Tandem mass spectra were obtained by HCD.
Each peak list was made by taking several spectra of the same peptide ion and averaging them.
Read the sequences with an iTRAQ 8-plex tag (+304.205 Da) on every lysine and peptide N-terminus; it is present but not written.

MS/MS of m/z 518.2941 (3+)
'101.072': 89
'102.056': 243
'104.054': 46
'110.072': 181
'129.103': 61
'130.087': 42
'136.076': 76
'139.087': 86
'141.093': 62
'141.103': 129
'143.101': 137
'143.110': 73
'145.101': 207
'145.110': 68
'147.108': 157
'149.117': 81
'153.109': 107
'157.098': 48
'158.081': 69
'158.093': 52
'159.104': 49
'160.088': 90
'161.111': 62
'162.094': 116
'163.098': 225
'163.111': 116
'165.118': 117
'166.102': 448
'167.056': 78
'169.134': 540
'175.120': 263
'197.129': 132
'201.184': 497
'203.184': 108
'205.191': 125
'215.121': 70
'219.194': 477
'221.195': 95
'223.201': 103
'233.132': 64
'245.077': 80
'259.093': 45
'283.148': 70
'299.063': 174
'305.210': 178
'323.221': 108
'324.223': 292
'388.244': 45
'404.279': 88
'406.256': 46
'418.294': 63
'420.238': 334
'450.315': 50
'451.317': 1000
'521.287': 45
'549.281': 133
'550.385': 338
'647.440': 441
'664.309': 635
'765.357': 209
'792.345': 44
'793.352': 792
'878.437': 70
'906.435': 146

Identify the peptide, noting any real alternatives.
DEDELPVK (confident)

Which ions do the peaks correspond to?
102.056 (immonium E), 305.210 (tag ion), 324.223 (y3++), 420.238 (b1), 451.317 (y1), 521.287 (a2), 549.281 (b2), 550.385 (y2), 647.440 (y3), 664.309 (b3), 765.357 (a4), 793.352 (b4), 878.437 (a5), 906.435 (b5)

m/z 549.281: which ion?
The signal at m/z 549.281 is annotated b2: the first 2 residues (DE), charge 1+.

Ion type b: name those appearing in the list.
b1, b2, b3, b4 and b5.

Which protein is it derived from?
Bifunctional aspartokinase/homoserine dehydrogenase 1 (thrA, P00561), residues 300 to 307.